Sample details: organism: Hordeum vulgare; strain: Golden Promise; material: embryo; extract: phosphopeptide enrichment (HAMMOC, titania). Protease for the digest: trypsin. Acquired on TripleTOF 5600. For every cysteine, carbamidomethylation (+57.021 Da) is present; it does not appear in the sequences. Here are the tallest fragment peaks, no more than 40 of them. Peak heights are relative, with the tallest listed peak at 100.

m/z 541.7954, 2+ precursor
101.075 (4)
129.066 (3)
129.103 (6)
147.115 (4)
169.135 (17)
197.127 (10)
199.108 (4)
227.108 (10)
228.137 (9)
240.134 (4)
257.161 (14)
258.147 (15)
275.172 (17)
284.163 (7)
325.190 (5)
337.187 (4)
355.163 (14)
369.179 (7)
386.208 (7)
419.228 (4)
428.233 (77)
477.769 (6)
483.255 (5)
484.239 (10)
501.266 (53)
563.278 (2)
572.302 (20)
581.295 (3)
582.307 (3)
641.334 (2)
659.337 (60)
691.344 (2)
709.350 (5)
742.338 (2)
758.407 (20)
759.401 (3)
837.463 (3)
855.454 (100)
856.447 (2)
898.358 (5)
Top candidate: GAVPVSAPEQK
Assignment confidence: 0.99
Could also be: none
Mods: none
Molecular formula: C47H79N13O16
Calculated mass: 1081.5768 Da
Bond coverage: 8 of 10
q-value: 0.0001
Measured neutral mass: 1081.576 Da
Residues whose order the peaks leave open: G1-A2, P8-E9
Ions assigned: 855.454 = y8+; 428.233 = y8++; 659.337 = y6+; 501.266 = y4+; 572.302 = y5+; 758.407 = y7+; 275.172 = y2+; 258.147 = y2-NH3+; 355.163 = int. PEQ; 257.161 = y2-H2O+; 484.239 = y4-NH3+; 228.137 = b3+; 284.163 = int. PVS; 386.208 = y3-H2O+; 129.103 = y1-H2O+; 477.769 = y9++; 325.190 = b4+; 483.255 = y4-H2O+; 147.115 = y1+; 419.228 = y8-H2O++; 837.463 = y8-H2O+; 129.066 = b2+; 581.295 = int. PVSAPE; 641.334 = y6-H2O+